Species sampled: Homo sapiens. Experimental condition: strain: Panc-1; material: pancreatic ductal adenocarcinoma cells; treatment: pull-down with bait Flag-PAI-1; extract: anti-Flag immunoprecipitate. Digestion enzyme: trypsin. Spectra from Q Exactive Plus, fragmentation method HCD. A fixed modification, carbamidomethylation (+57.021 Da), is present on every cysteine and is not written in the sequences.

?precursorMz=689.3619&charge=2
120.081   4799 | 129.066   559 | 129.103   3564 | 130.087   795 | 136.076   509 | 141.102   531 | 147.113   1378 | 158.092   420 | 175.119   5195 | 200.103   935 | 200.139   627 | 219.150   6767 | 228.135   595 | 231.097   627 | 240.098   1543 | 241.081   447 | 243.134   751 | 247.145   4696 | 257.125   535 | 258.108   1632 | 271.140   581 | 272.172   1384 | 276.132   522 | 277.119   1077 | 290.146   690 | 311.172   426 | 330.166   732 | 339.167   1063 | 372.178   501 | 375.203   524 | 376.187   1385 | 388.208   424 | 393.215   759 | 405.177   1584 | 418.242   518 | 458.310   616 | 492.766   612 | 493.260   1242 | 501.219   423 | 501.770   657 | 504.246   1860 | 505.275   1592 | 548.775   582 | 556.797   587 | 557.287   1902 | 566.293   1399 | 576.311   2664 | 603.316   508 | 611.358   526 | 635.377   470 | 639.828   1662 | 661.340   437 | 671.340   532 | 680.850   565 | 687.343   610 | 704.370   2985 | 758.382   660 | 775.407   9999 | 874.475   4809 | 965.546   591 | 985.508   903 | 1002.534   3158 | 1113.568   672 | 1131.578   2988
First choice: VFQ[+0.9840]QVAQASKDR
How sure: high
Next best: none found
Calculated monoisotopic mass: 1376.7048 Da
Backbone bonds with an ion: 11 of 11
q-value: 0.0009
Species: Homo sapiens
Order not fixed by the main ion series: none
Marked peaks: 775.407 y7 | 219.150 a2 | 175.119 y1 | 874.475 y8 | 120.081 imm. F | 247.145 b2 | 1002.534 y9 | 1131.578 y10 | 704.370 y6 | 576.311 y5 | 557.287 y10-H2O++ | 504.246 b4 | 639.828 y11++ | 258.108 internal Q[+0.9840]Q | 505.275 y4 | 405.177 internal FQ[+0.9840]Q | 566.293 y10++ | 376.187 b3 | 493.260 y9-NH3++ | 277.119 internal FQ[+0.9840] | 200.103 internal AQ | 985.508 y9-NH3 | 290.146 y2 | 1113.568 y10-H2O | 758.382 y7-NH3 | 501.770 y9++ | 200.139 internal QV-CO | 492.766 y9-H2O++ | 687.343 y6-NH3 | 228.135 internal QV | 271.140 internal AQA | 680.850 parent-NH3++ | 418.242 y3 | 603.316 b5 | 388.208 y7++ | 158.092 y1-NH3